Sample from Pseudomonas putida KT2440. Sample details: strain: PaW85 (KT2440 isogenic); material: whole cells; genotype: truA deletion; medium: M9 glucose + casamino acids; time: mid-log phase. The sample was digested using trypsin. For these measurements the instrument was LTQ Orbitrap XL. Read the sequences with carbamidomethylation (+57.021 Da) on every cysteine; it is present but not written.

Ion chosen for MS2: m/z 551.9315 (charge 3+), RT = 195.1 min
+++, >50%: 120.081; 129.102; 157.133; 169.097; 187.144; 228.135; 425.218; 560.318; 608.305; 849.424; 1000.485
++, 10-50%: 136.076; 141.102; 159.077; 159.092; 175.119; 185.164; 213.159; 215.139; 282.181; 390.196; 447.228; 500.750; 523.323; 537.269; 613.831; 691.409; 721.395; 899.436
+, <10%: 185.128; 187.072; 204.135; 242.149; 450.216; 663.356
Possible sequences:
  DAMSLTDQAIAFGEGK, probability 90%
Modified residues: none
Molecular formula: C70H112N18O26S
Calculated monoisotopic mass: 1652.7716 Da
Precursor error: +0.7 ppm
Share of listed intensity explained: 25%
From protein: DNA polymerase III subunit gamma/tau (dnaX, Q88F30)
Protein's organism: Pseudomonas putida
Order taken from the database: D1-A2, M3-A9, G13-E14, G15-K16
Ion assignments:
m/z 204.135: y2 +GK
m/z 390.196: y4 +GE
m/z 537.269: y5 +F
m/z 608.305: y6 +A
m/z 721.395: y7 +I
m/z 187.072: b2 +DA
m/z 129.102: y1-H2O
m/z 159.077: a2
m/z 120.081: Imm-F